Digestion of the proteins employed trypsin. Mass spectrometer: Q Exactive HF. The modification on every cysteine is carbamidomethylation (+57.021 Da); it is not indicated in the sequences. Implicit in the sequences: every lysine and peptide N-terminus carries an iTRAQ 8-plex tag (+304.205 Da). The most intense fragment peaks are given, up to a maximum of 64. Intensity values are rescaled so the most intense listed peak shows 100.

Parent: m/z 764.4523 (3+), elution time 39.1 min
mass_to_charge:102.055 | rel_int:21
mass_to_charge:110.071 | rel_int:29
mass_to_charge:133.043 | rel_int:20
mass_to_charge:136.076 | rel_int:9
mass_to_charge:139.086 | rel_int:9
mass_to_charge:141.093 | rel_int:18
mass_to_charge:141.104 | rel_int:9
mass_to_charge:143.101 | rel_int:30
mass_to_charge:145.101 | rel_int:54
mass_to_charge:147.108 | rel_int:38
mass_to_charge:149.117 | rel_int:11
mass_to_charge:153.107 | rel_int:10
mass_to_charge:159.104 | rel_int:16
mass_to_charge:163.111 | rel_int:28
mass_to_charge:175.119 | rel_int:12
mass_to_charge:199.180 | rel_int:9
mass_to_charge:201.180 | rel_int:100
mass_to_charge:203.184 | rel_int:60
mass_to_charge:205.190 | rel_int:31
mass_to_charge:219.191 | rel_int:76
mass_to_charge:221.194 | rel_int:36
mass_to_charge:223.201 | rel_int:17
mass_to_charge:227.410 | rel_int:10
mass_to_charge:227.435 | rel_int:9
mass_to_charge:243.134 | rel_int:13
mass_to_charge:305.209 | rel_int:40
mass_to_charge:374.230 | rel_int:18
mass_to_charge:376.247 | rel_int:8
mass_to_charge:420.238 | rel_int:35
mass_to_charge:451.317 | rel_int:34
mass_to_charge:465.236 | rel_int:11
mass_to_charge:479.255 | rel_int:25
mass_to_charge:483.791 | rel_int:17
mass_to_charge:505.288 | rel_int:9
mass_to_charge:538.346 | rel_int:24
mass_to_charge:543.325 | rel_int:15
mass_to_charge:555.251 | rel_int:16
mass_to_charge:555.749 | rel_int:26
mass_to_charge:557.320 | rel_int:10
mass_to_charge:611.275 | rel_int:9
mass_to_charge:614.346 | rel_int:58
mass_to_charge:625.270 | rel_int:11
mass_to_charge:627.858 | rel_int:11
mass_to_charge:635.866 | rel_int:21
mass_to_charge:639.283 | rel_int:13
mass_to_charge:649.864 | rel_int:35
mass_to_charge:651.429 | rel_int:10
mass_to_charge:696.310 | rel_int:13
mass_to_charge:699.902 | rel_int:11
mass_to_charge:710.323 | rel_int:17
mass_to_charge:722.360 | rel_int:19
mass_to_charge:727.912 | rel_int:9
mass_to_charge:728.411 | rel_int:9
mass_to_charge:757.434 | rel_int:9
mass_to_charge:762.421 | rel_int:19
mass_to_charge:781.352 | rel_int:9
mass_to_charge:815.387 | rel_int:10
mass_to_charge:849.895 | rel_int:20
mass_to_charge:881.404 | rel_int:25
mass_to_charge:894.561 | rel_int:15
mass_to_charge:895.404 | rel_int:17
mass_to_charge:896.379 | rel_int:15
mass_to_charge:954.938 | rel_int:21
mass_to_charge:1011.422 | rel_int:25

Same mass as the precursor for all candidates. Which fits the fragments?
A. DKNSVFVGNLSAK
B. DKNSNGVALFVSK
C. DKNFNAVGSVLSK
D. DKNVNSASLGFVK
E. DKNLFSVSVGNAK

C, that is, DKNFNAVGSVLSK.

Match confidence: secure, 99%
Fragment annotation: whole tag = 305.209, b1 = 420.238, y1 = 451.317, b3^2 = 483.791, y2 = 538.346, b4^2 = 557.320, b5^2 = 614.346, b6^2 = 649.864, y3 = 651.429, b8^2 = 727.912, b8^2+i = 728.411, b9-H2O^2 = 762.421, y6 = 894.561